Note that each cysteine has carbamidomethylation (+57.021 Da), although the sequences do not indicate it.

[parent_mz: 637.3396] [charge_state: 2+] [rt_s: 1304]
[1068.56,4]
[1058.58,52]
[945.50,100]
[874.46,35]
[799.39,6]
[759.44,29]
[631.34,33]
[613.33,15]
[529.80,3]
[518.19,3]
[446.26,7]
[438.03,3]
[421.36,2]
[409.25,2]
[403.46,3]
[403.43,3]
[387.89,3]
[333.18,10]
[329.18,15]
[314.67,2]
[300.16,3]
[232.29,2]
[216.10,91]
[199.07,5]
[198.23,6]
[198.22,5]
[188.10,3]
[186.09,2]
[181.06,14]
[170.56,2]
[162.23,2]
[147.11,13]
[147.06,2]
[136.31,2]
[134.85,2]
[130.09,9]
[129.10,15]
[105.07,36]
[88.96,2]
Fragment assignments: 147.11 y1 +K, 333.18 y3 +GE, 446.26 y4 +L, 631.34 y6 +GQ, 759.44 y7 +K, 874.46 y8 +D, 945.50 y9 +A, 1058.58 y10 +I, 529.80 y10²⁺, 216.10 b2 +SQ, 329.18 b3 +I, 129.10 y1-H2O, 130.09 y1-NH3, 613.33 y6-H2O, 199.07 b2-NH3, 188.10 a2, 186.09 internal-GQ, 300.16 internal-IAD
Peptide call: SQIADKGQLGEK 99%
Mods: none
Elemental formula: C53H92N16O20
Precursor error: -2.1 ppm
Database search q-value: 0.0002
Protein match: Putative heat shock protein 70 (Hsp70) (G4V910)

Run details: The sample was prepared from Schistosoma mansoni. The sample: material: esophageal fragment of adult worm; time: adult, 45 days after mouse infection. Proteolysis: trypsin. Run on Q Exactive HF.